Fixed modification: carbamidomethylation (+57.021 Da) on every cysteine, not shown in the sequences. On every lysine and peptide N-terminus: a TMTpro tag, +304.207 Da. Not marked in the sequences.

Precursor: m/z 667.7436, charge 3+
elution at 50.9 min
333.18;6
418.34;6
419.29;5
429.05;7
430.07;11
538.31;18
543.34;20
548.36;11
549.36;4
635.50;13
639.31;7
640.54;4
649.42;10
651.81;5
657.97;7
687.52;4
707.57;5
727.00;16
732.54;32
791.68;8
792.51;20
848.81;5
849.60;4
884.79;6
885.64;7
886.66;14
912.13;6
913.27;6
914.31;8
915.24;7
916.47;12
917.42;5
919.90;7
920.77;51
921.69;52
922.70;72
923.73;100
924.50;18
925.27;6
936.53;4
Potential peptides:
1) LGLVNDKDSK, almost certain, 99%
Chemical formula: C70[13C]21H156N16[15N]6O26 | Monoisotopic mass: 2000.2088 Da | Intensity explained: 23% | Backbone bonds with an ion: 5 of 9 | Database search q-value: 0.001 | Residues the ladder does not order: G2-L3, N5-D6, K7-D8, S9-K10
Fragment assignments: 418.34 b1, 538.31 y2, 543.34 y4++, 635.50 y3-H2O, 657.97 y6++, 687.52 b4, 707.57 y7++, 732.54 b8++, 792.51 y9++, 916.47 b6, 917.42 b6 M+1

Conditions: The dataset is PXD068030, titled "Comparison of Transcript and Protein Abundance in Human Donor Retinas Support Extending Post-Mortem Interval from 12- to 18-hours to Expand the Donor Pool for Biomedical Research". Sample source (organism): Homo sapiens. Sample conditions: material: retina (macular punch inferior to fovea); mixed in multiplex: post-mortem interval 12 h and 18 h, 7 donors; fraction: high pH fraction 33% acetonitrile. Digest: trypsin. Instrument: Orbitrap Eclipse, CID. Fragments were measured at unit resolution, so match them within 0.5 m/z.